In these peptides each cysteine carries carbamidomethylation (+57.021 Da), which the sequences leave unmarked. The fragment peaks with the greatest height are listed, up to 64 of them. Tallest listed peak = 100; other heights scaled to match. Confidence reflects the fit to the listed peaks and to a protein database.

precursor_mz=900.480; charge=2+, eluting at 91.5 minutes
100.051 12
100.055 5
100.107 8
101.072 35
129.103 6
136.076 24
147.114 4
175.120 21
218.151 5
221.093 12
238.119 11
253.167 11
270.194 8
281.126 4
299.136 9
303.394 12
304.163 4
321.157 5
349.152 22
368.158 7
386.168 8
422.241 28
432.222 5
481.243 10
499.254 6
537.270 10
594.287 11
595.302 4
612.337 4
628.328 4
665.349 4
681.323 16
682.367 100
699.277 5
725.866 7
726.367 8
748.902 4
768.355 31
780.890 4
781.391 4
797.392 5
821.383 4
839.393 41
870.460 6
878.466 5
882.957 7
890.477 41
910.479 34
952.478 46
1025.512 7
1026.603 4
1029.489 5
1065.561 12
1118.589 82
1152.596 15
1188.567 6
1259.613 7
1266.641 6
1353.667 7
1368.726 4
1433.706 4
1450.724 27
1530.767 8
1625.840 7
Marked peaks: imm Q = 101.07 | imm Y = 136.08 | y1 = 175.12 | b2-NH3 = 253.17 | b2 = 270.19 | y2 = 304.16 | y3 = 432.22 | b11^2 = 628.33 | y5 = 682.37 | b13^2 = 748.90 | y6 = 797.39 | b8 = 890.48 | y7 = 910.48 | y8 = 1025.51 | b10 = 1118.59 | y9 = 1188.57 | y10 = 1259.61 | b12 = 1368.73 | y13 = 1530.77 | b14 = 1625.84
Likeliest peptide: LRGTIAYDIDHIQER
Match probability: 99%
Competing matches: n/a
PTMs: none; Formula: C78H126N24O25; Species: Drosophila melanogaster

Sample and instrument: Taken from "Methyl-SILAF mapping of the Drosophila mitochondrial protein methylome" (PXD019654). Material from Drosophila melanogaster was analysed. Proteolysis: trypsin. Fragmentation was done with HCD.